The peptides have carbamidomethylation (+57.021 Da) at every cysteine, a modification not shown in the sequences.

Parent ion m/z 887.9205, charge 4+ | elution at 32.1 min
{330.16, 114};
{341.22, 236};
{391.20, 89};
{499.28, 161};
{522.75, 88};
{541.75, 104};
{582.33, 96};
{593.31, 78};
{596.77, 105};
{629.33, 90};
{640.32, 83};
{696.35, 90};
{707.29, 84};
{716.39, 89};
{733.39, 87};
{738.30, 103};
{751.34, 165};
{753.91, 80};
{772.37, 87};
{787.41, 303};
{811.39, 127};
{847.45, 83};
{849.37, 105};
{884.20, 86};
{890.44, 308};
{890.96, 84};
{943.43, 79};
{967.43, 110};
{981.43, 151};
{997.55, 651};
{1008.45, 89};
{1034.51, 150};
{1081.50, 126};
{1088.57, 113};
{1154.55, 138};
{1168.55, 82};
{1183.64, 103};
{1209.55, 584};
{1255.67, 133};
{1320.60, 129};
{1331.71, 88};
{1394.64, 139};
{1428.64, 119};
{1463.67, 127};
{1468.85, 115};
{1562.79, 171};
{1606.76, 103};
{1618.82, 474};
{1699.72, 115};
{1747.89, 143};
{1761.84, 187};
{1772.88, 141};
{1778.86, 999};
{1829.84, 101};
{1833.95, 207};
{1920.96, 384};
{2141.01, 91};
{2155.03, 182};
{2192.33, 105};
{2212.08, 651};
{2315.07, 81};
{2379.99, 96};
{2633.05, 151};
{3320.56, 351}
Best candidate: DLTSLGHNENQQGSFSSQGGSSFSVPIFYSSKR
Match confidence: 90%
Modified residues: none | Chemical formula: C153H230N44O54 | Precursor error: -2.1 ppm | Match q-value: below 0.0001 | Precursor neutral mass: 3547.653 Da
Matched peaks: 330.16 -> b3; 499.28 -> y8++; 596.77 -> b11-NH3++; 787.41 -> y6; 849.37 -> b16-H2O++; 967.43 -> b9; 997.55 -> y8; 1034.51 -> y19++; 1081.50 -> b10; 1183.64 -> y10; 1209.55 -> b11; 1320.60 -> b12-NH3; 1394.64 -> b13; 1463.67 -> b14-H2O; 1618.82 -> y15; 1920.96 -> y18; 2155.03 -> y20; 2212.08 -> y21; 3320.56 -> y31

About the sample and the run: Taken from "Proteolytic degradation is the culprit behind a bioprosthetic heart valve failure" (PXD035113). The specimen is from Homo sapiens. Leaflet tissue homogenised in T-PER with protease inhibitors, acetone precipitation, urea, DTT/iodoacetamide, trypsin digestion, C18 ZipTip desalting; nanoUHPLC C18 (Bruker Fifteen column), timsTOF Pro DDA-PASEF, positive mode. Proteolysis: trypsin.